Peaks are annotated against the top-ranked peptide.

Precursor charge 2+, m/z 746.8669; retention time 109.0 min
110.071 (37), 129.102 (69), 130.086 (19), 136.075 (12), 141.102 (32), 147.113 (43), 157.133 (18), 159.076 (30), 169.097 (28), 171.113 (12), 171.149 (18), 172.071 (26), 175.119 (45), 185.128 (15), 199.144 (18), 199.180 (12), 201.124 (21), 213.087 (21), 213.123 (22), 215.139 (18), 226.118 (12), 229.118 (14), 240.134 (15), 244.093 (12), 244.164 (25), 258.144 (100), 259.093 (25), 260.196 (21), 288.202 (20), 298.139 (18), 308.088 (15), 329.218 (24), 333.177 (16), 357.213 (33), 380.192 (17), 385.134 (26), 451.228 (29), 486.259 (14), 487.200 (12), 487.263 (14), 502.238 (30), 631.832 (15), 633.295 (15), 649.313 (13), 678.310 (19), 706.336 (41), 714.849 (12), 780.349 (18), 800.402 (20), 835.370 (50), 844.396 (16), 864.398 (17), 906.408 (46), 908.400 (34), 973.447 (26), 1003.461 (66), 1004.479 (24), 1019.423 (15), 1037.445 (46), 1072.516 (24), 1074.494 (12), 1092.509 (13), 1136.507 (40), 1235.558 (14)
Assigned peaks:
* 258.144 = b3+
* 129.102 = y1-H2O+
* 1037.445 = y9+
* 147.113 = y1+
* 1136.507 = y10+
* 908.400 = y8+
* 357.213 = b4+
* 159.076 = b2+
* 973.447 = y9-CH4SO+
* 244.164 = y2+
* 329.218 = a4+
* 1072.516 = y10-CH4SO+
* 678.310 = y6+
* 130.086 = y1-NH3+
* 240.134 = b3-H2O+
* 1019.423 = y9-H2O+
Proposed peptides:
1. TGVVVETEGEM(ox)TPK, 0.99
PTMs: oxidation on M11
Formula: C62H105N15O25S
Calculated monoisotopic mass: 1491.7127 Da
Precursor error: +4.4 ppm
Backbone bonds with an ion: 8 of 13
Protein match: Sodium/calcium exchanger 2b isoform X1 (slc8a2b, A0A8M3AIS0)
Species: Danio rerio
Measured neutral mass: 1491.719 Da
Likely also present: EEAPPANAPDGDAPAEGSASAGEK, 3+, precursor 746.66. Ions: b2+ 259.093, y3+ 333.177, y7+ 649.313, y8+ 706.336, b8+ 780.349, y10+ 906.408, y11+ 1003.461

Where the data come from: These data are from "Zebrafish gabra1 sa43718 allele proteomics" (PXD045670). Organism: Danio rerio. Sample conditions: material: whole brain homogenate. Digestion enzyme: trypsin. Acquisition instrument: Q Exactive.